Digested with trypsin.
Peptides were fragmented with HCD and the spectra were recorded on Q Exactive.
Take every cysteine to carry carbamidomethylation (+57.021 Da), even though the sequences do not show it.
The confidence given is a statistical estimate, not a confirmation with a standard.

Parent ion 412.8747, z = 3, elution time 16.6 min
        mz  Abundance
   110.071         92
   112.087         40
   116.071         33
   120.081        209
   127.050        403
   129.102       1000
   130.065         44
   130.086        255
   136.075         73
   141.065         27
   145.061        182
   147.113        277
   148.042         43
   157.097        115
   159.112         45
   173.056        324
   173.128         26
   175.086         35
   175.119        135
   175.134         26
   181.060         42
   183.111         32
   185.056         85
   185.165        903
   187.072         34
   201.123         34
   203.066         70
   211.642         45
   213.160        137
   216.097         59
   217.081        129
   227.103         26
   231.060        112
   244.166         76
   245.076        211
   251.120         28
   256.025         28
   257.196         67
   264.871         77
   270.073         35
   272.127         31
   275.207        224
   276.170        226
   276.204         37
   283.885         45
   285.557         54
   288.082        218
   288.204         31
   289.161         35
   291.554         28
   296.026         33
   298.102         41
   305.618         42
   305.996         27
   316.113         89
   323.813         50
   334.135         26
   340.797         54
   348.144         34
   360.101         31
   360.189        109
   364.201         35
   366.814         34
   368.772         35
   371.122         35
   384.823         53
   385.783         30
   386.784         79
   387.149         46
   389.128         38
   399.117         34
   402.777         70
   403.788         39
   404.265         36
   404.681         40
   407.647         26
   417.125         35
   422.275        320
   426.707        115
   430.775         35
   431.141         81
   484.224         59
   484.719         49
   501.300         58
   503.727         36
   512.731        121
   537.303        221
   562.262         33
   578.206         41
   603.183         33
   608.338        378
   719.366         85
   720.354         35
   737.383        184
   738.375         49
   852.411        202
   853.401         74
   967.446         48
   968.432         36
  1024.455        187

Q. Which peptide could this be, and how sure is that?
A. {"IVGDDEADFKK": 0.99}

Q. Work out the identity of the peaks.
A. 120.08 imm. F | 129.10 y1-H2O | 130.09 y1-NH3 | 145.06 internal GD-CO | 147.11 y1 | 157.10 internal VG | 173.06 internal GD | 185.17 a2 | 187.07 internal AD | 203.07 internal DD-CO | 211.64 y3(2+) | 213.16 b2 | 217.08 internal DE-CO | 231.06 internal DD | 245.08 internal DE | 257.20 y2-H2O | 275.21 y2 | 276.17 internal FK | 288.08 internal GDD | 298.10 internal DEA-H2O | 316.11 internal DEA | 360.10 internal DDE | 360.19 y6-H2O(2+) | 387.15 internal VGDD | 404.27 y3-H2O | 417.13 internal GDDE | 422.28 y3 | 426.71 y7(2+) | 431.14 internal DDEA | 484.22 y8(2+) | 503.73 y9-H2O(2+) | 512.73 y9(2+) | 537.30 y4 | 562.26 y10(2+) | 608.34 y5 | 719.37 y6-H2O | 720.35 y6-NH3 | 737.38 y6 | 852.41 y7 | 967.45 y8 | 1024.46 y9

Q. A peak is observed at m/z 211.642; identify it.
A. The peak at m/z 211.642 is the ion y3(2+), which here means the last 3 residues (FKK), charge 2+.